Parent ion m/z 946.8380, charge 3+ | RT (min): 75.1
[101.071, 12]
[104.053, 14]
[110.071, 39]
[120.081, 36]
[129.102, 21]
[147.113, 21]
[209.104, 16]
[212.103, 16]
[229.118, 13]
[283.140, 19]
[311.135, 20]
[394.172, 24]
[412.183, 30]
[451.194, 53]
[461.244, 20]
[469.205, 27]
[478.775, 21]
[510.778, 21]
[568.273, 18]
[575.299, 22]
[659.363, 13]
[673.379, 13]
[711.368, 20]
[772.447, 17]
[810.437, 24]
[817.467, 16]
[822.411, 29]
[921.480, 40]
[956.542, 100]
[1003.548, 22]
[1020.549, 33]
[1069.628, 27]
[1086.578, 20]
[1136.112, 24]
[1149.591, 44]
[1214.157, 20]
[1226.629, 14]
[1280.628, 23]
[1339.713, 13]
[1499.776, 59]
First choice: (pyro)-QAGATGVVTALHHIPNGEVWSVEEILK, probability 0.90
PTMs: cyclisation to pyroglutamate on the N-terminus | Chemical formula: C128H200N34O39 | Theoretical neutral mass: 2837.4712 Da | Precursor mass error: +7.4 ppm | Share of listed intensity explained: 48% | Bond coverage: 10 of 26 | Precursor neutral mass: 2837.492 Da | Stretches of unproven order: Q1-A4, T9-H13, P15-V19, S21-L26
Labelled peaks: immonium Q = 101.071 | immonium H = 110.071 | y1-H2O = 129.102 | y1 = 147.113 | a3 = 212.103 | int. EV = 229.118 | a4 = 283.140 | b4 = 311.135 | b5-H2O = 394.172 | b5 = 412.183 | b6-H2O = 451.194 | b6 = 469.205 | b7 = 568.273 | y7 = 817.467 | y8 = 1003.548 | y19 2+ = 1086.578 | y20 2+ = 1136.112 | y22 2+ = 1214.157 | b13 = 1226.629 | b14 = 1339.713 | y13 = 1499.776

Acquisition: Digest: trypsin. Precursors were fragmented using HCD.